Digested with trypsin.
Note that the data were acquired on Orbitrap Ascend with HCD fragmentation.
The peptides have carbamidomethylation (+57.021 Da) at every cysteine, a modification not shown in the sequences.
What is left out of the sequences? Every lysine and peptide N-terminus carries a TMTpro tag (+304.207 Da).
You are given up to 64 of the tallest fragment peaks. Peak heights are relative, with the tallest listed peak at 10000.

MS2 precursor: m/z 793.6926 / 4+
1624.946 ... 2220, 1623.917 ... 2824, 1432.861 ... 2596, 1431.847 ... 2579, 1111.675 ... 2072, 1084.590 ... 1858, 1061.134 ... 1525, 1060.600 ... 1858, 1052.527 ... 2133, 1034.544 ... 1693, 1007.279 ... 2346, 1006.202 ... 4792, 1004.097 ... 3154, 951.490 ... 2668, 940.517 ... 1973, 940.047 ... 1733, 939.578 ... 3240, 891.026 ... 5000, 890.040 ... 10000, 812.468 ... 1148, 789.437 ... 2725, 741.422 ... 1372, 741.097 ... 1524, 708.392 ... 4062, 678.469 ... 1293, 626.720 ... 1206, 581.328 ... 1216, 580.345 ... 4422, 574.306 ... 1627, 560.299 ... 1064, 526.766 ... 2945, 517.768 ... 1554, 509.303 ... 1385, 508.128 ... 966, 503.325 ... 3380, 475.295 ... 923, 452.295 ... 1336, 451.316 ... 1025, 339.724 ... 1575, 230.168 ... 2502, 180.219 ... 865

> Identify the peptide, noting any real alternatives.
FGAQQDTIEVPEKDLVDKAR - 99%

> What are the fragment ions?
y6++ 503.325, b2+ 509.303, b3+ 580.345, y11+++ 626.720, y3+ 678.469, b4+ 708.392, precursor-NH3++++ 789.437, y10++ 890.040, y11++ 939.578, b6+ 951.490, y12++ 1004.097, b7-H2O+ 1034.544, b7+ 1052.527

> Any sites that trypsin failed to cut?
Yes: after K13 and K18 (2 in all).

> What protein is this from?
DNA replication licensing factor MCM2 (MCM2, P49736, Homo sapiens), residues 851 to 870 (not unique: other genes encoding it, 1).

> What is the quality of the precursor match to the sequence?
The mass error is -10.8 ppm, as the calculated m/z is 793.7012.

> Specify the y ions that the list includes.
y3, y6, y10, y11 and y12.